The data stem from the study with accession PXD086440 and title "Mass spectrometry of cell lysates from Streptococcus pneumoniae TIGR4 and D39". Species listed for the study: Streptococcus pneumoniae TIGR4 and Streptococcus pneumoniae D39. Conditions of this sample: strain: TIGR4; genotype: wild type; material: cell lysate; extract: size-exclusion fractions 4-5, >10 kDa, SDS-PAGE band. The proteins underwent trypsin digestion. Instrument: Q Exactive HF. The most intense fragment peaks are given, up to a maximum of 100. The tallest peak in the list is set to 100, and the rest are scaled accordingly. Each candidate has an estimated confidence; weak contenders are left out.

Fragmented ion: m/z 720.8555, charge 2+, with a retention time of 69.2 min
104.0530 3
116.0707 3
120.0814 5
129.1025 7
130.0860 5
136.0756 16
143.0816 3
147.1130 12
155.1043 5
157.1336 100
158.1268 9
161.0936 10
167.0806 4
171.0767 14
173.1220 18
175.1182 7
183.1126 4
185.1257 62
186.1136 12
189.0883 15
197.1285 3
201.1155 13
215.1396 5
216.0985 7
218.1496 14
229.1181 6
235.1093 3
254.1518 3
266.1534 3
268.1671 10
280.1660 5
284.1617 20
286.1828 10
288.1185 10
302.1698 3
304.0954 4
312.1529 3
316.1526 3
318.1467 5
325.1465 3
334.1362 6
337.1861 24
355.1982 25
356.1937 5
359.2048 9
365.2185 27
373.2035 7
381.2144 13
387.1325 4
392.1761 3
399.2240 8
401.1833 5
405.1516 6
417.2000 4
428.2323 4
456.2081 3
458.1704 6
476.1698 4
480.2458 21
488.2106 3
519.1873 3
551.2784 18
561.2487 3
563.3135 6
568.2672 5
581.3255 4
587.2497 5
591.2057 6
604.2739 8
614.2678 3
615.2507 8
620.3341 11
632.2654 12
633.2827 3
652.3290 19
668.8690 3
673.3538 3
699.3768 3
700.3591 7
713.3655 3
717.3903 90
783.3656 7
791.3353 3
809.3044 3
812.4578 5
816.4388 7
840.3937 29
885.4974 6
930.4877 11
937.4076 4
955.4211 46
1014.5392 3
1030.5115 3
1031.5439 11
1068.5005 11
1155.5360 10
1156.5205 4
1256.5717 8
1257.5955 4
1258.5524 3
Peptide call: AITSIDGMTADFAK (firm)
Modified residues: none
Elemental formula: C62H101N15O22S
Error: -0.1 ppm
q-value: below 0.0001
Neutral mass: 1439.696 Da
Explained peaks: 147.1130 (y1+), 218.1496 (y2+), 365.2185 (y3+), 480.2458 (y4+), 551.2784 (y5+), 652.3290 (y6+), 783.3656 (y7+), 840.3937 (y8+), 955.4211 (y9+), 1068.5005 (y10+), 1155.5360 (y11+), 1256.5717 (y12+), 185.1257 (b2+), 373.2035 (b4+), 129.1025 (y1-H2O+), 130.0860 (y1-NH3+), 937.4076 (y9-H2O+), 268.1671 (b3-H2O+), 355.1982 (b4-H2O+), 157.1336 (a2+), 161.0936 (TS-CO internal), 171.0767 (TS-H2O internal), 189.0883 (TS internal), 197.1285 (IT-H2O internal), 215.1396 (IT internal), 229.1181 (ID internal), 284.1617 (ITS-H2O internal), 288.1185 (TAD internal), 302.1698 (ITS internal), 304.0954 (DGM internal), 316.1526 (SID internal), 417.2000 (TSID internal), 104.0530 (imm(M)), 120.0814 (imm(F))
Likely co-fragmented peptide: ANEM(ox)GIPSLTVTNVPGSTLSR, 3+, precursor 720.70. Ions: 175.1182 (y1+), 519.1873 (b5+), 563.3135 (y5+), 620.3341 (y6+), 632.2654 (b6+), 717.3903 (y7+), 1031.5439 (y10+)